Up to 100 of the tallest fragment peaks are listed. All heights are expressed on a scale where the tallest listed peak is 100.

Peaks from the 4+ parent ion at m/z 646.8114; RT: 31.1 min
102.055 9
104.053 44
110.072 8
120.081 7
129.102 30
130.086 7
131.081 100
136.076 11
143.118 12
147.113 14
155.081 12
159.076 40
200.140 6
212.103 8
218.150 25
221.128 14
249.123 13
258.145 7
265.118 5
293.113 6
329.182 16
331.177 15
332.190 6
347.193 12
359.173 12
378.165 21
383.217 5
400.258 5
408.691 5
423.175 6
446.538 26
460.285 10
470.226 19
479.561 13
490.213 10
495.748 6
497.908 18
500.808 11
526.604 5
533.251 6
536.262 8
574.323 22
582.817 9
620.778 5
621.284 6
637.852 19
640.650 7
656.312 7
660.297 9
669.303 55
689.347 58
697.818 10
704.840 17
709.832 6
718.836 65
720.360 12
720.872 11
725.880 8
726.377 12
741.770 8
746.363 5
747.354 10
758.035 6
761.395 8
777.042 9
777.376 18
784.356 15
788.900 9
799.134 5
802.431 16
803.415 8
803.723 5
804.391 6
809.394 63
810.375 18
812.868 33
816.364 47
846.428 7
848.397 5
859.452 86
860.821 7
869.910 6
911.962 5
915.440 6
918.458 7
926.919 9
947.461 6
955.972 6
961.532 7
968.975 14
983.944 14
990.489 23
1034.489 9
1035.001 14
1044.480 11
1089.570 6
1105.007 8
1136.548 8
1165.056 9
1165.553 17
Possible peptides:
1. SAPGGFMTMKRDTDVMGLDNLEAK [0.99]
Modifications: none; Elemental formula: C108H178N30O37S3; Calculated monoisotopic mass: 2583.2131 Da; Mass error: +1.3 ppm; Matched intensity: 49%; Backbone bonds with an ion: 17 of 23; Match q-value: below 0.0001; Source protein: Bifunctional purine biosynthesis protein PurH (purH, B2URE6); Species: Akkermansia muciniphila; Neutral mass: 2583.216 Da
Peak annotations: 102.055: imm. E; 104.053: imm. M; 120.081: imm. F; 129.102: y1-H2O; 130.086: y1-NH3; 131.081: a2; 147.113: y1; 155.081: int PG; 159.076: b2; 200.140: y2-H2O; 212.103: int PGG; 218.150: y2; 329.182: y3-H2O; 347.193: y3; 359.173: int PGGF; 460.285: y4; 490.213: int PGGFM; 495.748: y9++; 574.323: y5; 689.347: y6; 758.035: y20+++; 777.042: y21+++; 777.376: y21+++ isotope; 788.900: y14++; 802.431: y7; 809.394: y22+++; 859.452: y8; 918.458: y16++; 968.975: y17++; 990.489: y9; 1034.489: y18++; 1089.570: y10; 1136.548: y20++; 1165.056: y21++; 1165.553: y21++ isotope

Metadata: Sample origin: Akkermansia muciniphila ATCC BAA-835. Experimental condition: strain: MucT (ATCC BAA-835); material: cells; medium: basal medium; treatment: vehicle control; time: 12 h. The protease used was trypsin. Fragmentation: HCD; instrument: Orbitrap Exploris 480.